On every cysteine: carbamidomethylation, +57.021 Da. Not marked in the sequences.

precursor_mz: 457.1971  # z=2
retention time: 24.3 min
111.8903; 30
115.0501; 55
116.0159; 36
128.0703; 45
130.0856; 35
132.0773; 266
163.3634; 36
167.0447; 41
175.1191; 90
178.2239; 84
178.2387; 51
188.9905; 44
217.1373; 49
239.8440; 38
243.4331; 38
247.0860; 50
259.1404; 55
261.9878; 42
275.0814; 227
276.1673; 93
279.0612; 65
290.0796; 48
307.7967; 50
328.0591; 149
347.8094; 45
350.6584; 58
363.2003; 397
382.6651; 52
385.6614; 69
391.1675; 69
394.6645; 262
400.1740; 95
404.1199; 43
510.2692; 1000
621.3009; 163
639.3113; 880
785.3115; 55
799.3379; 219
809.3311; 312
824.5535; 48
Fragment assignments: y1 = 175.1191, y2 = 276.1673, y3 = 363.2003, y4 = 510.2692, y5 = 639.3113, y6 = 799.3379, y6++ = 400.1740, b2 = 275.0814, b3 = 404.1199, y2-NH3 = 259.1404, y5-H2O = 621.3009, y6-H2O++ = 391.1675, a2 = 247.0860, internal CE = 290.0796
Rank 1: NCEFSTR (almost certain)
Mods: only the fixed ones; Elemental formula: C36H56N12O14S; Monoisotopic mass: 912.3760 Da; Precursor mass error: +4.0 ppm; Cleavages seen: 6 of 6; Neutral mass: 912.380 Da; Order not fixed by the main ion series: none

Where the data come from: Enzyme used for proteolysis: trypsin. Precursors were fragmented using HCD; instrument: Orbitrap Fusion Lumos.